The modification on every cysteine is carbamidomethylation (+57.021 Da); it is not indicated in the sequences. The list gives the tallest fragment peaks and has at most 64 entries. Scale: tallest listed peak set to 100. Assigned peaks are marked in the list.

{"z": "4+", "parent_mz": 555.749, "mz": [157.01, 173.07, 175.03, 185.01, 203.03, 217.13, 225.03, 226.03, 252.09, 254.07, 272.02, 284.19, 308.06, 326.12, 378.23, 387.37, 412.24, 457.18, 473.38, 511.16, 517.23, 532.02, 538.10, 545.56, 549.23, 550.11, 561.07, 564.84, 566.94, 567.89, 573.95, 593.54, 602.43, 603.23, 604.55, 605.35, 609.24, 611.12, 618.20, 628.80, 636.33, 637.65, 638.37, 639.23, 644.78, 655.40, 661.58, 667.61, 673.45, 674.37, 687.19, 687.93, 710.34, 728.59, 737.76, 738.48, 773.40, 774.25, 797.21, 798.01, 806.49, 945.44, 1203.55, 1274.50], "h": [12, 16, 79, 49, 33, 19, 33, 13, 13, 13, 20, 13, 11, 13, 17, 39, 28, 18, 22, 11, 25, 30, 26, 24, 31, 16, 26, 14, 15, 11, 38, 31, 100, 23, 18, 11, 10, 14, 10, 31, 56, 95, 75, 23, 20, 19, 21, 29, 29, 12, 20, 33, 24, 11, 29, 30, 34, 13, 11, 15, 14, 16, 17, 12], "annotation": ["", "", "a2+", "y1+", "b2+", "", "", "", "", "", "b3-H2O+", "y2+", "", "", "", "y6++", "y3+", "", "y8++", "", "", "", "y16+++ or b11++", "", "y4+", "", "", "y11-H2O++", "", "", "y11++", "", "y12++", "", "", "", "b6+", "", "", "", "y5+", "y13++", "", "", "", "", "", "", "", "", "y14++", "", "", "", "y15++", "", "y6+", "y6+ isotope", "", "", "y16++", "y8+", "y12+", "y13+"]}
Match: DSSTMSHTVAGGGSGDHSHQVR[Label:13C(6)15N(4)]
Certainty: 0.99
Other possibilities: none
Modifications: a heavy SILAC label on R22
Share of listed intensity explained: 49%
Protein match: Protein kinase C iota type (PRKCI, P41743)
Residues: 6-27
Species: Homo sapiens
Neutral mass: 2218.967 Da
Residues the ladder does not order: D1-S2, S3-S6, G12-S14, G15-D16

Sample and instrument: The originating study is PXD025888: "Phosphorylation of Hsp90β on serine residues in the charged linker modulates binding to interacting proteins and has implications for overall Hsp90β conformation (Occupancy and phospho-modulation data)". Biological source: Homo sapiens. Instrument used: Orbitrap Fusion. Expect fragment mass errors of up to 0.5 m/z.